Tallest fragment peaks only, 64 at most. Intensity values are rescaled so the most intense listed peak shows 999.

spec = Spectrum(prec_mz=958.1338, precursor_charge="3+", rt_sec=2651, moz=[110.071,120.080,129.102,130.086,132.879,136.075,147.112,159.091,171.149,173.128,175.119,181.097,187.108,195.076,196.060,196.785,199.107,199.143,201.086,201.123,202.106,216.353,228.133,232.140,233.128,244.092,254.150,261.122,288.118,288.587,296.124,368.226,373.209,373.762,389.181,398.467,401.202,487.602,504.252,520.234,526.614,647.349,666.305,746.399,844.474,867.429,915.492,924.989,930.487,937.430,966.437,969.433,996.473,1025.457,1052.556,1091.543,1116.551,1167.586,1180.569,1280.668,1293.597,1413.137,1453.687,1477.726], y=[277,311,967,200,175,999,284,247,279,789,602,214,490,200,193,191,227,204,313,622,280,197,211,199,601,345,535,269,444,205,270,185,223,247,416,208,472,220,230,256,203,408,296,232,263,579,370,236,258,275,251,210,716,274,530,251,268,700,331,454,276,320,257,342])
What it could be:
1. ISAEINDAM[Oxidation]GM[Oxidation]NSLLIDHANILNSAGR - strong
Modified residues: oxidation on M9 and oxidation on M11
Intensity explained: 29%
Bond coverage: 9 of 26
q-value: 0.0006
Measured neutral mass: 2871.380 Da
Residues whose order the peaks leave open: I1-S2, A3-E4, I5-L15, A19-L22, N23-A25
Ion assignments:
175.119	y1+
232.140	y2+
504.252	y5+
915.492	y9+
1052.556	y10+
1167.586	y11+
1280.668	y12+
201.123	b2+
401.202	b4+
254.150	b3-H2O+
173.128	a2+
373.209	a4+
288.118	int(SAE)
110.071	imm(H)

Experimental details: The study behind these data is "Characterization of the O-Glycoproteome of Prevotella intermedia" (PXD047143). Material from Prevotella intermedia ATCC 25611 = DSM 20706 was analysed. Sample details: strain: ATCC 25611. Protease used: trypsin. Data were collected on Orbitrap Fusion Lumos.